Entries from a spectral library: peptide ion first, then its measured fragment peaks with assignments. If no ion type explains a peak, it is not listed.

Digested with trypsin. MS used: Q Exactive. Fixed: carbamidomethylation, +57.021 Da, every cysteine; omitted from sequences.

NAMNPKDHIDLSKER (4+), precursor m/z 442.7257
158.0932(0.30) <a2>
175.1200(0.21) <y1>
186.0879(0.10) <b2>
246.0917(0.10) <int MN>
304.1622(0.16) <y2>
316.6912(0.29) <y5 2+>
430.7490(0.18) <y7 2+>
432.2601(0.11) <y3>
446.5793(0.53) <y11 3+>
484.5941(0.29) <y12 3+>
499.2779(0.20) <y8 2+>
519.2914(0.38) <y4>
551.9560(0.13) <y14 3+>
556.7904(0.24) <y9 2+>
620.8431(0.15) <y10 2+>
632.3755(0.30) <y5>
639.2972(0.10) <b6-NH3>
660.3607(0.11) <y11-H2O 2+>
669.3656(1.00) <y11 2+>
706.3527(0.09) <int PKDHID>
717.8756(0.12) <y12-NH3 2+>
726.3909(0.17) <y12 2+>
747.4029(0.56) <y6>
860.4932(0.17) <y7>
997.5488(0.10) <y8>
1112.5748(0.11) <y9>
Confidence: 0.99